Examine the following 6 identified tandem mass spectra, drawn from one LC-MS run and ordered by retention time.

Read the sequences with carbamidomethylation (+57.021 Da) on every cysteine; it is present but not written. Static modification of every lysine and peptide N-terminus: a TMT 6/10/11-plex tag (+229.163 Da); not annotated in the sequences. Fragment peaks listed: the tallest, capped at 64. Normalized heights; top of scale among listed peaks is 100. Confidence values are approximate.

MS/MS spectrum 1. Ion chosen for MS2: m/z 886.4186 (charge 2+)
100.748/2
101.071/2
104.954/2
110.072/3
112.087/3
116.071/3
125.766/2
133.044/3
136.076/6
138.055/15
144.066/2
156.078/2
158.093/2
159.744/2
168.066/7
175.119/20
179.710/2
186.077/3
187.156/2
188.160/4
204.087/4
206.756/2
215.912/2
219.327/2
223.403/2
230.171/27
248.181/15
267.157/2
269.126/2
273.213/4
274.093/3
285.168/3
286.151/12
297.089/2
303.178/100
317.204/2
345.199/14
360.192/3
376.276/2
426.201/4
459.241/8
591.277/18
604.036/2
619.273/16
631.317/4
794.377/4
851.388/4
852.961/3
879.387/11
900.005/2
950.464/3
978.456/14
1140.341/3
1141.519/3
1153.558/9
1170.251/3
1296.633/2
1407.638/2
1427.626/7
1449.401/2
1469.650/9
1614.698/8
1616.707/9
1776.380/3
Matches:
1. DNCPYVYNVDQR (prob. 99%)
Identified fragments:
100.748/2 n/a
101.071/2 Q immonium
104.954/2 n/a
110.072/3 n/a
112.087/3 R-NH3 immonium
116.071/3 n/a
125.766/2 n/a
133.044/3 C(cam) immonium
136.076/6 Y immonium
138.055/15 n/a
144.066/2 n/a
156.078/2 n/a
158.093/2 y1-NH3
159.744/2 n/a
168.066/7 n/a
175.119/20 y1
179.710/2 n/a
186.077/3 n/a
187.156/2 n/a
188.160/4 n/a
204.087/4 n/a
206.756/2 n/a
215.912/2 n/a
219.327/2 n/a
223.403/2 n/a
230.171/27 intact tag
248.181/15 n/a
267.157/2 n/a
269.126/2 n/a
273.213/4 n/a
274.093/3 n/a
285.168/3 y2-H2O
286.151/12 y2-NH3
297.089/2 n/a
303.178/100 y2
317.204/2 a1
345.199/14 b1
360.192/3 int(PYV)
376.276/2 n/a
426.201/4 int(YVY)
459.241/8 b2
591.277/18 a3
604.036/2 n/a
619.273/16 b3
631.317/4 y5
794.377/4 y6
851.388/4 a5
852.961/3 n/a
879.387/11 b5
900.005/2 n/a
950.464/3 a6
978.456/14 b6
1140.341/3 n/a
1141.519/3 b7
1153.558/9 y9
1170.251/3 n/a
1296.633/2 n/a
1407.638/2 n/a
1427.626/7 y11
1449.401/2 n/a
1469.650/9 b10
1614.698/8 n/a
1616.707/9 n/a
1776.380/3 n/a

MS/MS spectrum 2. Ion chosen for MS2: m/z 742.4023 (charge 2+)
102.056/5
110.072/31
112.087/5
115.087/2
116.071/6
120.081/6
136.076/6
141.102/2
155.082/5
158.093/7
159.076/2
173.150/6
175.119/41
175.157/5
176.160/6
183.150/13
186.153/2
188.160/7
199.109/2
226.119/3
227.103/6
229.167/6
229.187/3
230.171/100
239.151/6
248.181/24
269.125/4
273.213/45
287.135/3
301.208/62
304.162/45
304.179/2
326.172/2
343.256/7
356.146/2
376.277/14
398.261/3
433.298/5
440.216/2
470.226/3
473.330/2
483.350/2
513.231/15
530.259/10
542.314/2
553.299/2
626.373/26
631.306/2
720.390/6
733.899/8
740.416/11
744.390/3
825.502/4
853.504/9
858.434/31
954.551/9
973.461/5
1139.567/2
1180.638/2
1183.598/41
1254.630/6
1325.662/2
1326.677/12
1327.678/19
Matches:
1. APIDNLTPEER (prob. 99%)
From protein: RNA-binding protein 39 (RBM39, I3KL35)
Identified fragments:
102.056/5 E immonium
110.072/31 n/a
112.087/5 R-NH3 immonium
115.087/2 n/a
116.071/6 n/a
120.081/6 n/a
136.076/6 n/a
141.102/2 n/a
155.082/5 n/a
158.093/7 y1-NH3
159.076/2 n/a
173.150/6 n/a
175.119/41 y1
175.157/5 n/a
176.160/6 n/a
183.150/13 n/a
186.153/2 n/a
188.160/7 n/a
199.109/2 int(TP)
226.119/3 n/a
227.103/6 int(PE)
229.167/6 n/a
229.187/3 n/a
230.171/100 intact tag
239.151/6 n/a
248.181/24 n/a
269.125/4 n/a
273.213/45 a1
287.135/3 y2-NH3
301.208/62 b1
304.162/45 y2
304.179/2 n/a
326.172/2 int(PID)
343.256/7 n/a
356.146/2 int(PEE)
376.277/14 n/a
398.261/3 b2
433.298/5 n/a
440.216/2 int(PIDN)
470.226/3 n/a
473.330/2 n/a
483.350/2 a3
513.231/15 y4-NH3
530.259/10 y4
542.314/2 n/a
553.299/2 int(PIDNL)
626.373/26 b4
631.306/2 y5
720.390/6 n/a
733.899/8 n/a
740.416/11 b5
744.390/3 y6
825.502/4 a6
853.504/9 b6
858.434/31 y7
954.551/9 b7
973.461/5 y8
1139.567/2 n/a
1180.638/2 b9
1183.598/41 y10
1254.630/6 n/a
1325.662/2 n/a
1326.677/12 n/a
1327.678/19 n/a

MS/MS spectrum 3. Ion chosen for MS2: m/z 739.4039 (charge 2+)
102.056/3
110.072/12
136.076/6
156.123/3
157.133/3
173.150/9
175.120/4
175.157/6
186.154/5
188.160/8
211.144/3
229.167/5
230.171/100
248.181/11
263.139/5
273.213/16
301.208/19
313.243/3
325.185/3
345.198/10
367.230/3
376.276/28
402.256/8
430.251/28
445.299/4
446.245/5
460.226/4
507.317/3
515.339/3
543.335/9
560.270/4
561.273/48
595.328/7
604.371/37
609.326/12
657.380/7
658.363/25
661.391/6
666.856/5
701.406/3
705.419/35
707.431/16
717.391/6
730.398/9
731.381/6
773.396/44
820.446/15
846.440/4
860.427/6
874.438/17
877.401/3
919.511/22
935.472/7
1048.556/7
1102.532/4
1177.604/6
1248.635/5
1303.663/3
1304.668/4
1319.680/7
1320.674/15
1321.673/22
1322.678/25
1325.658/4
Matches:
1. AELDDTPMK (prob. 99%)
From protein: Splicing factor proline/glutamine-rich (SFPQ, A0A669EHE7)
Identified fragments:
102.056/3 E immonium
110.072/12 n/a
136.076/6 n/a
156.123/3 n/a
157.133/3 n/a
173.150/9 n/a
175.120/4 n/a
175.157/6 n/a
186.154/5 n/a
188.160/8 n/a
211.144/3 n/a
229.167/5 n/a
230.171/100 intact tag
248.181/11 n/a
263.139/5 n/a
273.213/16 a1
301.208/19 b1
313.243/3 n/a
325.185/3 n/a
345.198/10 n/a
367.230/3 n/a
376.276/28 y1
402.256/8 a2
430.251/28 b2
445.299/4 n/a
446.245/5 n/a
460.226/4 n/a
507.317/3 y2
515.339/3 a3
543.335/9 b3
560.270/4 n/a
561.273/48 n/a
595.328/7 n/a
604.371/37 y3
609.326/12 n/a
657.380/7 n/a
658.363/25 b4
661.391/6 n/a
666.856/5 n/a
701.406/3 n/a
705.419/35 y4
707.431/16 n/a
717.391/6 n/a
730.398/9 precursor-H2O 2+
731.381/6 n/a
773.396/44 b5
820.446/15 y5
846.440/4 a6
860.427/6 n/a
874.438/17 b6
877.401/3 n/a
919.511/22 n/a
935.472/7 y6
1048.556/7 y7
1102.532/4 b8
1177.604/6 y8
1248.635/5 n/a
1303.663/3 n/a
1304.668/4 n/a
1319.680/7 n/a
1320.674/15 n/a
1321.673/22 n/a
1322.678/25 n/a
1325.658/4 n/a

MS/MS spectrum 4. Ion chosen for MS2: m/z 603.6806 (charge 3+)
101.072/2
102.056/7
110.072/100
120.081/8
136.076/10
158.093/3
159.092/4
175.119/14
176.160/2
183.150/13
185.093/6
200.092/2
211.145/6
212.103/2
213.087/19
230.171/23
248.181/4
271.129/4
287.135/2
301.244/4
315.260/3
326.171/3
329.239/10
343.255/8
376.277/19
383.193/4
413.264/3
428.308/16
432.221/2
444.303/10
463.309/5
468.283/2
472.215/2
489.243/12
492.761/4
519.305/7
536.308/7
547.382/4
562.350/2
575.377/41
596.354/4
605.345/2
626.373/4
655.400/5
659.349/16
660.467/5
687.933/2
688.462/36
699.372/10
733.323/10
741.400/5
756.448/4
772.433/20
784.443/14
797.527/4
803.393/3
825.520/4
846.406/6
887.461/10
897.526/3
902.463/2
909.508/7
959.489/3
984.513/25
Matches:
1. VVFLHPDLGIGGAER (prob. 99%)
From protein: Alpha-1,3/1,6-mannosyltransferase ALG2 (ALG2, I3JFE7)
Identified fragments:
101.072/2 n/a
102.056/7 E immonium
110.072/100 H immonium
120.081/8 F immonium
136.076/10 n/a
158.093/3 y1-NH3
159.092/4 n/a
175.119/14 y1
176.160/2 n/a
183.150/13 n/a
185.093/6 int(PD-CO)
200.092/2 n/a
211.145/6 n/a
212.103/2 n/a
213.087/19 int(PD)
230.171/23 intact tag
248.181/4 n/a
271.129/4 n/a
287.135/2 y2-NH3
301.244/4 a1
315.260/3 n/a
326.171/3 int(PDL)
329.239/10 b1
343.255/8 n/a
376.277/19 n/a
383.193/4 int(PDLG)
413.264/3 b5 2+
428.308/16 b2
432.221/2 y4
444.303/10 n/a
463.309/5 n/a
468.283/2 n/a
472.215/2 y5-NH3
489.243/12 y5
492.761/4 y10 2+
519.305/7 b7 2+
536.308/7 n/a
547.382/4 a3
562.350/2 n/a
575.377/41 b3
596.354/4 n/a
605.345/2 n/a
626.373/4 n/a
655.400/5 n/a
659.349/16 y7
660.467/5 a4
687.933/2 n/a
688.462/36 b4
699.372/10 n/a
733.323/10 n/a
741.400/5 n/a
756.448/4 n/a
772.433/20 y8
784.443/14 n/a
797.527/4 a5
803.393/3 n/a
825.520/4 b5
846.406/6 n/a
887.461/10 y9
897.526/3 n/a
902.463/2 n/a
909.508/7 n/a
959.489/3 n/a
984.513/25 y10

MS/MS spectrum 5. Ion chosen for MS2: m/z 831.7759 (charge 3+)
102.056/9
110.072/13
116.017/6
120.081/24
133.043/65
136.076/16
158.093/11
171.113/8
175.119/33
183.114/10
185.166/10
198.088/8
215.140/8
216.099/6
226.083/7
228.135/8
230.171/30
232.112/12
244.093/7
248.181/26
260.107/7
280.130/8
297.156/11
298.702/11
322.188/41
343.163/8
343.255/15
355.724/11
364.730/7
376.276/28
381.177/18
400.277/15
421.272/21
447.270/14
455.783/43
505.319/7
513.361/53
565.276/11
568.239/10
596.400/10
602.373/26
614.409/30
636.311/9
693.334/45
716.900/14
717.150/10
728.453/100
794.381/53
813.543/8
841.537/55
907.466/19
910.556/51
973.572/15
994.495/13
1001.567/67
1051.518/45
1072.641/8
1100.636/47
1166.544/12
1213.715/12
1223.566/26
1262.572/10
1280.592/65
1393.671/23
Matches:
1. LGITNLCVIGGDGSLTGANEFR (prob. 99%)
From protein: ATP-dependent 6-phosphofructokinase (PFKM, A0A669CBE2)
Identified fragments:
102.056/9 E immonium
110.072/13 n/a
116.017/6 n/a
120.081/24 F immonium
133.043/65 C(cam) immonium
136.076/16 n/a
158.093/11 y1-NH3
171.113/8 int(GI)
175.119/33 y1
183.114/10 n/a
185.166/10 n/a
198.088/8 int(TN-H2O)
215.140/8 int(IT)
216.099/6 int(TN)
226.083/7 int(NE-H2O)
228.135/8 int(NL)
230.171/30 intact tag
232.112/12 int(CV-CO)
244.093/7 int(NE)
248.181/26 n/a
260.107/7 int(CV)
280.130/8 n/a
297.156/11 n/a
298.702/11 n/a
322.188/41 y2
343.163/8 int(IGGD)
343.255/15 b1
355.724/11 n/a
364.730/7 n/a
376.276/28 n/a
381.177/18 n/a
400.277/15 b2
421.272/21 n/a
447.270/14 n/a
455.783/43 n/a
505.319/7 n/a
513.361/53 b3
565.276/11 y4
568.239/10 n/a
596.400/10 b4-H2O
602.373/26 n/a
614.409/30 b4
636.311/9 y5
693.334/45 y6
716.900/14 n/a
717.150/10 n/a
728.453/100 b5
794.381/53 y7
813.543/8 a6
841.537/55 b6
907.466/19 y8
910.556/51 n/a
973.572/15 a7
994.495/13 y9
1001.567/67 b7
1051.518/45 y10
1072.641/8 a8
1100.636/47 b8
1166.544/12 y11
1213.715/12 b9
1223.566/26 y12
1262.572/10 y13-H2O
1280.592/65 y13
1393.671/23 y14

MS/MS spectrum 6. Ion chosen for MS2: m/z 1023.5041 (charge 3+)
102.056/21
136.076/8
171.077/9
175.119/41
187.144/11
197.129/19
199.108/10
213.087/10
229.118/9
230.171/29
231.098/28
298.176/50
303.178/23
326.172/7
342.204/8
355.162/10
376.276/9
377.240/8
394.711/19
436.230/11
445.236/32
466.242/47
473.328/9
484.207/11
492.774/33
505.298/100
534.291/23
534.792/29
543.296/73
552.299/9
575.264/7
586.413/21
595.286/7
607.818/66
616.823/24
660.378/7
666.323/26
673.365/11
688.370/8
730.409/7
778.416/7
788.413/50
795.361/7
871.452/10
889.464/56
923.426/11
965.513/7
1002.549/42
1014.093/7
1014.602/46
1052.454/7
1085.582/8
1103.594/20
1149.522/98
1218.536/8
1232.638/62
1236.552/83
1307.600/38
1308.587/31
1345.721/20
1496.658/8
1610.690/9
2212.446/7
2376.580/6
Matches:
1. FQPGETLTEILDSTASPEQEAEYQR (prob. 99%)
From protein: IQ motif containing GTPase activating protein 1 (IQGAP1, A0A669CAF0)
Identified fragments:
102.056/21 E immonium
136.076/8 Y immonium
171.077/9 n/a
175.119/41 y1
187.144/11 n/a
197.129/19 n/a
199.108/10 n/a
213.087/10 int(ET-H2O)
229.118/9 int(LD)
230.171/29 intact tag
231.098/28 int(ET)
298.176/50 n/a
303.178/23 y2
326.172/7 n/a
342.204/8 int(ILD)
355.162/10 int(PEQ)
376.276/9 n/a
377.240/8 b1
394.711/19 n/a
436.230/11 n/a
445.236/32 n/a
466.242/47 y3
473.328/9 n/a
484.207/11 int(PEQE)
492.774/33 n/a
505.298/100 b2
534.291/23 n/a
534.792/29 n/a
543.296/73 n/a
552.299/9 n/a
575.264/7 y9 2+
586.413/21 n/a
595.286/7 y4
607.818/66 n/a
616.823/24 n/a
660.378/7 n/a
666.323/26 y5
673.365/11 n/a
688.370/8 n/a
730.409/7 n/a
778.416/7 n/a
788.413/50 b5
795.361/7 y6
871.452/10 b6-H2O
889.464/56 b6
923.426/11 y7
965.513/7 n/a
1002.549/42 b7
1014.093/7 n/a
1014.602/46 n/a
1052.454/7 n/a
1085.582/8 b8-H2O
1103.594/20 b8
1149.522/98 y9
1218.536/8 y10-H2O
1232.638/62 b9
1236.552/83 y10
1307.600/38 y11
1308.587/31 n/a
1345.721/20 b10
1496.658/8 n/a
1610.690/9 y14
2212.446/7 n/a
2376.580/6 n/a

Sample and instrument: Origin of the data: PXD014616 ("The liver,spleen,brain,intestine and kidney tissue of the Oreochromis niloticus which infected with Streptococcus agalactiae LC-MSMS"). The origin of the sample is Oreochromis niloticus niloticus. Recorded for this sample: fraction: 5. The peptides result from digestion with trypsin. Mass spectrometer: Q Exactive. Fragmentation method: HCD.